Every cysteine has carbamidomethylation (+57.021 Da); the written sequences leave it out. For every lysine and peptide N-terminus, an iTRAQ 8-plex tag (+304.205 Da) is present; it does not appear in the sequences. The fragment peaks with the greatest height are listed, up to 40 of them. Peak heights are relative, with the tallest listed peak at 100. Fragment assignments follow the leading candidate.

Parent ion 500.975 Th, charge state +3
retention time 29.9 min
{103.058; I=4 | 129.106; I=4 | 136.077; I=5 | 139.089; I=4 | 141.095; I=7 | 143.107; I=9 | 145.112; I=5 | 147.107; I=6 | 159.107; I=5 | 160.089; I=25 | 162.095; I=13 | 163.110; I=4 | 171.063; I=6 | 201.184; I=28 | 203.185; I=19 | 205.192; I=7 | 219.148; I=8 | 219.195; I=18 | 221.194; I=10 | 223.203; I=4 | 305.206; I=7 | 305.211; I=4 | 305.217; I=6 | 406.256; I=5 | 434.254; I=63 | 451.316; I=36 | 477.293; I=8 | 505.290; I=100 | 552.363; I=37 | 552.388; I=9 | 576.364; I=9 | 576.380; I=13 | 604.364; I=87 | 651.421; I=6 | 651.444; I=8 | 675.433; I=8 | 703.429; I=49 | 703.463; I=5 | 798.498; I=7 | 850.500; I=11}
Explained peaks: cleaved tag at 305.211, a(1) at 406.256, b(1) at 434.254, y(1) at 451.316, a(2) at 477.293, b(2) at 505.290, y(2) at 552.363, a(3) at 576.364, b(3) at 604.364, y(3) at 651.444, a(4) at 675.433, b(4) at 703.429, y(4) at 798.498, b(5) at 850.500
Proposed peptide: EAVVFVTK (prob. 0.99)
PTMs: only the fixed ones
Chemical formula: C56[13C]14H117N15[15N]2O18
Theoretical neutral mass: 1499.9173 Da
Explained intensity: 65%
Bonds covered: 7 of 7
From protein: C-C motif chemokine 2 (Ccl2, P10148)
Protein positions: 62-69

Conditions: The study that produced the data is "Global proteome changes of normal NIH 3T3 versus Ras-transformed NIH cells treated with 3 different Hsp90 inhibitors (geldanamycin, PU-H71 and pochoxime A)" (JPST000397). The material is from Mus musculus. The sample: material: cultured fibroblast cells; time: 24 h treatment; medium: DMEM with 10% fetal bovine serum; mixed in run: normal NIH-3T3 and Ras-transformed NIH-3T3 cells treated with vehicle (DMSO), geldanamycin, PU-H71 or pochoxime A. The protease used was trypsin. Analysis was carried out on TripleTOF 5600.